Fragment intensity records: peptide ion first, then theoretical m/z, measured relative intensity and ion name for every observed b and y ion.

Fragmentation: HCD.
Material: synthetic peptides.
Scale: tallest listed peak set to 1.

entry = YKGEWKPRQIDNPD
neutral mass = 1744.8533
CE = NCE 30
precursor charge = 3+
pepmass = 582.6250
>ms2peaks
134.045 0.01 (y1), 231.098 1.00 (y2), 292.166 0.10 (b2), 345.140 0.03 (y3), 478.230 0.04 (b4), 587.312 0.01 (b9^2), 634.823 0.01 (y10^2), 643.854 0.04 (b10^2)
664.309 0.04 (b5), 701.367 0.21 (b11^2), 727.855 0.15 (y12^2), 758.389 0.93 (b12^2), 791.902 0.03 (y13^2), 792.404 0.06 (b6), 954.464 0.03 (y8)
//

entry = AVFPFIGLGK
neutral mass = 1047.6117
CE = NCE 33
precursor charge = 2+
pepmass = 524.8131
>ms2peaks
147.113 0.02 (y1), 171.113 0.41 (b2), 204.134 0.09 (y2), 317.218 0.05 (y3), 318.181 0.07 (b3), 366.226 0.93 (y7^2), 374.240 0.30 (y4), 415.234 0.13 (b4)
439.760 0.29 (y8^2), 487.324 0.27 (y5), 562.302 0.02 (b5), 634.392 0.33 (y6), 675.386 0.03 (b6), 731.445 1.00 (y7), 878.513 0.32 (y8)
//

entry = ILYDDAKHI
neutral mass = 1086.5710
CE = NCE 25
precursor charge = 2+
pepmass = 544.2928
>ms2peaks
132.102 0.03 (y1), 227.175 0.58 (b2), 269.161 0.13 (y2), 390.239 0.03 (b3), 397.256 0.02 (y3), 431.209 0.45 (y7^2), 468.293 0.04 (y4), 478.745 0.07 (b8^2)
487.751 0.51 (y8^2), 505.266 0.02 (b4), 583.320 0.08 (y5), 620.293 0.01 (b5), 698.347 0.20 (y6), 819.425 0.01 (b7), 861.410 1.00 (y7), 956.484 0.02 (b8)
974.494 0.15 (y8)
//

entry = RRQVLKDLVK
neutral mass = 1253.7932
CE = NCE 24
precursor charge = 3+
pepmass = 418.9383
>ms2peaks
147.113 0.25 (y1), 221.138 0.01 (b3^2), 246.181 0.03 (y2), 359.265 0.11 (y3), 391.261 0.02 (b6^2), 448.775 0.51 (b7^2), 505.317 0.23 (b8^2), 554.851 1.00 (b9^2)
//

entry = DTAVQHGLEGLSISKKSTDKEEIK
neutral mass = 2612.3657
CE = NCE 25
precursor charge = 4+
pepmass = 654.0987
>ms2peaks
147.113 0.04 (y1), 216.131 0.01 (y5^3), 217.082 0.22 (b2), 260.197 0.12 (y2), 288.119 0.04 (b3), 387.187 0.04 (b4), 469.268 0.01 (y12^3), 476.230 0.02 (b9^2)
498.279 0.04 (y13^3), 504.741 0.03 (b10^2), 535.973 0.02 (y14^3), 539.293 0.01 (y9^2), 554.981 0.08 (y15^3), 561.283 0.02 (b11^2), 597.995 0.04 (y16^3), 604.799 0.02 (b12^2)
618.330 0.02 (b18^3), 646.377 0.03 (y5), 646.856 0.10 (y11^2), 700.383 0.15 (y19^3), 703.398 0.07 (y12^2), 743.069 0.18 (y20^3), 746.914 0.23 (y13^2), 761.404 0.02 (y6)
776.092 0.37 (y21^3), 785.399 0.14 (b22^3), 799.771 1.00 (y22^3), 803.457 0.04 (y14^2), 822.410 0.03 (b8), 823.094 0.02 (b23^3), 831.967 0.12 (y15^2), 833.454 0.03 (y23^3)
896.489 0.11 (y16^2), 949.484 0.02 (y8), 953.031 0.02 (y17^2), 981.541 0.04 (y18^2), 1008.474 0.04 (b10)
//

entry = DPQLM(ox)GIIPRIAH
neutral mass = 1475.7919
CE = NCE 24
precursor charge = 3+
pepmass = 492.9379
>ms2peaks
156.077 0.70 (y1), 213.087 0.20 (b2), 297.180 0.15 (y5^2), 341.146 0.20 (b3), 353.722 0.30 (y6^2), 438.774 0.30 (y8^2), 512.292 0.70 (y9^2), 568.834 1.00 (y10^2)
593.352 0.45 (y5), 632.863 0.35 (y11^2), 706.436 0.15 (y6), 771.371 0.10 (b7)
//

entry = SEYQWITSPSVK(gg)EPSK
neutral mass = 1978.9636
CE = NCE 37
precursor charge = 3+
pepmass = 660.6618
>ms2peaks
147.113 0.25 (y1), 217.082 0.98 (b2), 234.145 0.29 (y2), 331.198 1.00 (y3), 380.145 0.24 (b3), 401.227 0.12 (y6^2), 460.240 0.29 (y4), 493.269 0.61 (y8^2)
508.204 0.18 (b4), 536.785 0.04 (y9^2), 694.283 0.21 (b5), 702.378 0.63 (y5), 801.446 0.26 (y6), 888.479 0.49 (y7), 985.531 0.88 (y8), 1072.563 0.31 (y9)
1173.611 0.42 (y10), 1286.695 0.09 (y11)
//

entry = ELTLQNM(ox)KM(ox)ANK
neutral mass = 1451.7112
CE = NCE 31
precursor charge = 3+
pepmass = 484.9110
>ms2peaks
147.113 0.24 (y1), 243.134 0.12 (b2), 261.156 0.15 (y2), 304.165 0.02 (y5^2), 332.193 0.15 (y3), 344.182 0.01 (b3), 377.683 0.07 (y6^2), 434.704 0.35 (y7^2)
498.734 0.78 (y8^2), 555.276 0.85 (y9^2), 605.800 1.00 (y10^2), 607.323 0.12 (y5), 754.359 0.06 (y6), 868.402 0.19 (y7), 996.460 0.09 (y8)
//

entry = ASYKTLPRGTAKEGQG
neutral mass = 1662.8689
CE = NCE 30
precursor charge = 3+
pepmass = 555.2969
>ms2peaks
159.076 0.11 (b2), 500.762 0.16 (y10^2), 557.304 0.16 (y11^2), 573.817 0.21 (b11^2), 607.828 1.00 (y12^2), 671.875 0.58 (y13^2), 730.896 0.05 (b14^2), 753.407 0.32 (y14^2)
//

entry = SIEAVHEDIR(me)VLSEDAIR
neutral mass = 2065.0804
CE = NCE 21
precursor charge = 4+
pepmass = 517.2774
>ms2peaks
201.123 0.08 (b2), 522.946 0.02 (y13^3), 555.969 0.02 (y14^3), 579.648 0.06 (y15^3), 593.351 0.06 (y10^2), 622.662 1.00 (y16^3), 660.357 0.03 (y17^3)
//

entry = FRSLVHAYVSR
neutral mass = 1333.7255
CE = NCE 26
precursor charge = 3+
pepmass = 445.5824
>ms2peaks
175.119 0.06 (y1), 262.151 0.04 (y2), 361.219 0.19 (y3), 366.693 0.36 (y6^2), 370.714 0.81 (b6^2), 391.209 0.02 (b3), 406.232 0.32 (b7^2), 416.227 0.05 (y7^2)
487.764 0.09 (b8^2), 504.293 0.15 (b4), 516.285 0.04 (y9^2), 524.283 0.63 (y4), 537.298 0.01 (b9^2), 595.320 1.00 (y5), 603.361 0.90 (b5), 732.379 0.08 (y6)
740.420 0.05 (b6)
//

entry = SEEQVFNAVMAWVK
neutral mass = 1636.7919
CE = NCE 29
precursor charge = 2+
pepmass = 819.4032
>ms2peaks
147.113 0.10 (y1), 217.082 0.32 (b2), 246.181 0.11 (y2), 346.124 0.20 (b3), 432.261 0.20 (y3), 474.183 0.29 (b4), 503.298 0.18 (y4), 573.251 0.19 (b5)
634.338 0.27 (y5), 720.320 0.03 (b6), 733.407 0.19 (y6), 804.444 0.19 (y7), 834.363 0.02 (b7), 905.400 0.04 (b8), 918.487 0.38 (y8), 1004.468 0.02 (b9)
1065.555 1.00 (y9), 1164.623 0.37 (y10), 1292.682 0.11 (y11), 1421.725 0.06 (y12)
//